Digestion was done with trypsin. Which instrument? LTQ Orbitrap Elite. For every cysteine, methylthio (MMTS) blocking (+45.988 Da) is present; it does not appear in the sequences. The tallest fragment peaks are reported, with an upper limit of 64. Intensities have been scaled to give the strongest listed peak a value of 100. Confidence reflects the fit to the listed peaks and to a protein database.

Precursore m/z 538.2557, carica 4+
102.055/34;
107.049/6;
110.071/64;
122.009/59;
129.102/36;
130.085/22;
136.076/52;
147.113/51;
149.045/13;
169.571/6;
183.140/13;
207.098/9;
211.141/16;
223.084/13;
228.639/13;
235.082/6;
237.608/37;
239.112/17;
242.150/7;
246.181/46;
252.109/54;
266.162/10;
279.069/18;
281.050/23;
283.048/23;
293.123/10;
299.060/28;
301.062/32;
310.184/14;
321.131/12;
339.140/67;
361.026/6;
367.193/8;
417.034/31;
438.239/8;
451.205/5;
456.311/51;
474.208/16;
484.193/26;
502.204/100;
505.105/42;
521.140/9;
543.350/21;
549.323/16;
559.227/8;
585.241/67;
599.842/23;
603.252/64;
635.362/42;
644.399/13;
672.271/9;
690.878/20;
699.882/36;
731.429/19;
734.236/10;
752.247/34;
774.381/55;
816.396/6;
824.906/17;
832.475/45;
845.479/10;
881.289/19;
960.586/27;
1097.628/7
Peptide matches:
1) HNSYTCEATHKTSTSPIVK (99%)
PTMs: only the fixed ones | Elemental formula: C90H144N26O31S2 | Matched intensity: 68% | Backbone bonds with an ion: 14 of 18 | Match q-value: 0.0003 | Neutral mass: 2148.994 Da | Order not fixed by the main ion series: H1-N2, H10-K11, S15-I17
Peaks accounted for: y1 +K at 147.11 | y2 +V at 246.18 | y5 +SPI at 543.35 | y6 +T at 644.40 | y7 +S at 731.43 | y8 +T at 832.48 | y10 +HK at 1097.63 | y10^2 at 549.32 | y11^2 +T at 599.84 | y12^2 +A at 635.36 | y13^2 +E at 699.88 | y14^2 +C at 774.38 | y15^2 +T at 824.91 | b2 +HN at 252.11 | b3 +S at 339.14 | b4 +Y at 502.20 | b5 +T at 603.25 | b6 +C at 752.25 | b7 +E at 881.29 | y1-H2O at 129.10 | y1-NH3 at 130.09 | y13-H2O^2 at 690.88 | y15-NH3^2 at 816.40 | b2-NH3 at 235.08 | b3-H2O at 321.13 | b4-H2O at 484.19 | b5-H2O at 585.24 | b5-H2O^2 at 293.12 | b6-H2O at 734.24 | a4 at 474.21 | internal TH at 239.11 | internal HK at 266.16 | E immonium at 102.06 | H immonium at 110.07 | Y immonium at 136.08